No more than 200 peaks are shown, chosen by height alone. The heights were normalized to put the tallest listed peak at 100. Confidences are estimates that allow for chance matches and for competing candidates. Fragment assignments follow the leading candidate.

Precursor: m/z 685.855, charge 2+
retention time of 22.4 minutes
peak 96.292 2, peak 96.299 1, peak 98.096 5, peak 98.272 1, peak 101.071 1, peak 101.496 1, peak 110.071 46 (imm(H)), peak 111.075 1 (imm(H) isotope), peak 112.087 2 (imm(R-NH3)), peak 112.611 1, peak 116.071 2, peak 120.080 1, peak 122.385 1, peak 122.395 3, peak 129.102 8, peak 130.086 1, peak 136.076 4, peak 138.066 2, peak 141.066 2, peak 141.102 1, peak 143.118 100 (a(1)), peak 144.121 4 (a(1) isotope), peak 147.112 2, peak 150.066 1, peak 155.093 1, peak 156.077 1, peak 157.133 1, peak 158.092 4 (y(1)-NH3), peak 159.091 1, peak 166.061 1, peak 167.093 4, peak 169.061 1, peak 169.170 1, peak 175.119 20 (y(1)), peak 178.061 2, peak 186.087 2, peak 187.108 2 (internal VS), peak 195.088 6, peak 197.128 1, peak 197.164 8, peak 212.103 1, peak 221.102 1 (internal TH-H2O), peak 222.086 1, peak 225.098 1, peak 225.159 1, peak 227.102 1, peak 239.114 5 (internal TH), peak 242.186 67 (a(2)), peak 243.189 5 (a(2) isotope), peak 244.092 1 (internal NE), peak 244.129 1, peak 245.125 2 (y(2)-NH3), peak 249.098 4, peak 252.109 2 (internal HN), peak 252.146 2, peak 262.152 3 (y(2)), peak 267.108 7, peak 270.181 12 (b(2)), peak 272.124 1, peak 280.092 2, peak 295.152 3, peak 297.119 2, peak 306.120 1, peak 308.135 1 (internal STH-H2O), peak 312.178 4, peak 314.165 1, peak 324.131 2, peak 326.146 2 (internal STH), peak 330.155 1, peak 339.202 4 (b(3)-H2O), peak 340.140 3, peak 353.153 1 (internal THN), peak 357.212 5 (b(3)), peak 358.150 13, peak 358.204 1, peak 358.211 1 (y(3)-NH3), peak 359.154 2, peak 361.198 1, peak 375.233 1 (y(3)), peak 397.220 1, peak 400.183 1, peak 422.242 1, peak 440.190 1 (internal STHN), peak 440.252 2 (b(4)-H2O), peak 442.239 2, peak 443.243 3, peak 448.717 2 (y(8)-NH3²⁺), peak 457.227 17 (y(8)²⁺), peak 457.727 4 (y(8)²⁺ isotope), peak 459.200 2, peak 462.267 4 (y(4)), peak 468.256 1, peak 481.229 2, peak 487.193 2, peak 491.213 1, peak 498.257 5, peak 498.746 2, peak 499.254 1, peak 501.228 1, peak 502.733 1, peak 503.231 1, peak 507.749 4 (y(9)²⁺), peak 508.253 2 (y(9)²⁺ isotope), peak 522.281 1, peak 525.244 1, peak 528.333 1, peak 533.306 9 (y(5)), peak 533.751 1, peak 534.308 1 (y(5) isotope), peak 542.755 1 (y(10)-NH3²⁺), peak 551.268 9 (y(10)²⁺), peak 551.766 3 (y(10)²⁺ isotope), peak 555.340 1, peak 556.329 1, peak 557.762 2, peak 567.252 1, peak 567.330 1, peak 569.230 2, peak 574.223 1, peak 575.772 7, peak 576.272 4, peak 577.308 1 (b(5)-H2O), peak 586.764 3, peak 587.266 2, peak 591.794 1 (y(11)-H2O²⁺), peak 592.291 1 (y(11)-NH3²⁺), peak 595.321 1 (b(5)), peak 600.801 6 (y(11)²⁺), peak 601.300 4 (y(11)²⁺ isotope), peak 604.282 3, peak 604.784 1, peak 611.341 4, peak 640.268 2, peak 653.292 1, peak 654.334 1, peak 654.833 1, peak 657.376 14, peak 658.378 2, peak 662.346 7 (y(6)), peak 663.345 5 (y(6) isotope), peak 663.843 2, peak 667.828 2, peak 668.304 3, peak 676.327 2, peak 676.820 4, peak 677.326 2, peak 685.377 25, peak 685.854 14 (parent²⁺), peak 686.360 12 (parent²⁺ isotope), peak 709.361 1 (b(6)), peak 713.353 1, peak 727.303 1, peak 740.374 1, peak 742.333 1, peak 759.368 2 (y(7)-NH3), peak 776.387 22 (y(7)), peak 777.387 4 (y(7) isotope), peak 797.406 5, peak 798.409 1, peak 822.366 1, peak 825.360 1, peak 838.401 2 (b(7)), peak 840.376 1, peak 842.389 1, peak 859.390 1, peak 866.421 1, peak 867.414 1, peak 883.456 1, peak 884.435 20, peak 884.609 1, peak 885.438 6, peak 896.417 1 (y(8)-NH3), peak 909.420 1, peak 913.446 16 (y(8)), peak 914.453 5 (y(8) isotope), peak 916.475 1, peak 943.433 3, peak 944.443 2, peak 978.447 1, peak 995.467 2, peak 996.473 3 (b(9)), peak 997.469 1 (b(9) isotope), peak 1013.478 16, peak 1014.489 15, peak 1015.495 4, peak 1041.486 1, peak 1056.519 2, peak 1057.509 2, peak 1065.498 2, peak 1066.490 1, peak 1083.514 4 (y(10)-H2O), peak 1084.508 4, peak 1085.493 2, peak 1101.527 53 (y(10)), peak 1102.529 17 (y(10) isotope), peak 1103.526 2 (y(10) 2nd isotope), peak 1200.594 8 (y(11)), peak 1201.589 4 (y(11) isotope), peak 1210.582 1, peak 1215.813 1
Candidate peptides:
#1 [Carbamidomethyl]-LVSTHNEASLSR (prob. 85%)
Mods: carbamidomethylation on the N-terminus | Calculated monoisotopic mass: 1369.6950 Da | Explained intensity: 60% | Backbone bonds with an ion: 11 of 11 | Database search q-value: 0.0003 | Taxon: Escherichia coli | Order taken from the database: none

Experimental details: organism=Escherichia coli. The enzyme used for digestion was trypsin. Instrument and fragmentation method: Q Exactive, HCD.